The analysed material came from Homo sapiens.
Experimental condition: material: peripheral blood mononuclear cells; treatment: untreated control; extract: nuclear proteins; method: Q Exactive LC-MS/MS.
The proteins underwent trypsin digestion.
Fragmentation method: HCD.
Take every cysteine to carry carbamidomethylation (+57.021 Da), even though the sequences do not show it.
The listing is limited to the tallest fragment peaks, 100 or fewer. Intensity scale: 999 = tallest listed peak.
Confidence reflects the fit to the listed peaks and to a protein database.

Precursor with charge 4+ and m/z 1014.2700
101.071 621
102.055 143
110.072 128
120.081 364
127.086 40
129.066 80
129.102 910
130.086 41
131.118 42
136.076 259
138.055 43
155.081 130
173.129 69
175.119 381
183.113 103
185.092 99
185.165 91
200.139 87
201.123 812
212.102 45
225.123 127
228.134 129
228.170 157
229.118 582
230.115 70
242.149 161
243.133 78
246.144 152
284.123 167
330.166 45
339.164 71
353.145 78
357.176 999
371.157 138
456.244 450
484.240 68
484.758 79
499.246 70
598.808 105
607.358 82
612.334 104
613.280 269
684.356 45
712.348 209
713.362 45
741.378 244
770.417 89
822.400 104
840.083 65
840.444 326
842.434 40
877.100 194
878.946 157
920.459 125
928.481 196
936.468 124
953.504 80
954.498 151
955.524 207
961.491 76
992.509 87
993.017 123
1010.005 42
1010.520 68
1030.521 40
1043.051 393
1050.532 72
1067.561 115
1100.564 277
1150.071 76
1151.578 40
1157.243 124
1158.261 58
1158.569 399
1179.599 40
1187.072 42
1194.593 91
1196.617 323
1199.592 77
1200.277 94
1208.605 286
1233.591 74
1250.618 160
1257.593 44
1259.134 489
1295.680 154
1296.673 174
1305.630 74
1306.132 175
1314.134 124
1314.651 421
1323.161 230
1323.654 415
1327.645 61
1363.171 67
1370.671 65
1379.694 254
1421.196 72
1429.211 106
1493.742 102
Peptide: DLQVKPGESLEVIQTTDDTKVLCRNEEGKYGYVLR as its M+1 isotope (90%)
Theoretical neutral mass: 4052.0525 Da; From protein: FYN-binding protein 1 (FYB1, O15117); Position in protein: 726-760; Species: Homo sapiens; Observed mass: 4053.051 Da (M+1 peak); Stretches of unproven order: D1-L2, P6-S9, T16-D17, C23-R24, N25-E27, G28-K29, G31-L34
Ions assigned: 175.12 = y1+; 607.36 = y5+; 770.42 = y6+; 955.52 = y8+; 1327.65 = y11+; 822.40 = y13++; 878.95 = y14++; 928.48 = y15++; 992.51 = y16++; 1043.05 = y17++; 1100.56 = y18++; 1208.61 = y20++; 1259.13 = y21++; 1323.16 = y22++; 1379.69 = y23++; 1429.21 = y24++; 1493.74 = y25++; 1157.24 = y30+++; 229.12 = b2+; 357.18 = b3+; 456.24 = b4+; 954.50 = b9+; 1067.56 = b10+; 1196.62 = b11+; 598.81 = b11++; 1295.68 = b12+; 1199.59 = y20-H2O++; 1250.62 = y21-NH3++; 1314.13 = y22-H2O++; 1314.65 = y22-NH3++; 1370.67 = y23-H2O++; 339.16 = b3-H2O+; 936.47 = b9-H2O+; 1050.53 = b10-NH3+; 1179.60 = b11-NH3+; 201.12 = a2+; 127.09 = internal PG-CO; 155.08 = internal PG; 200.14 = internal QV-CO; 212.10 = internal QT-H2O; 225.12 = internal LE-H2O; 228.13 = internal QV; 228.17 = internal VK; 230.12 = internal QT; 242.15 = internal LQ; 243.13 = internal LE; 284.12 = internal PGE; 330.17 = internal ESL; 371.16 = internal PGES; 484.24 = internal PGESL; 613.28 = internal PGESLE; 101.07 = immonium Q; 102.06 = immonium E; 136.08 = immonium Y; 993.02 = y16++ M+1; 1296.67 = b12+ M+1; 1323.65 = y22++ M+1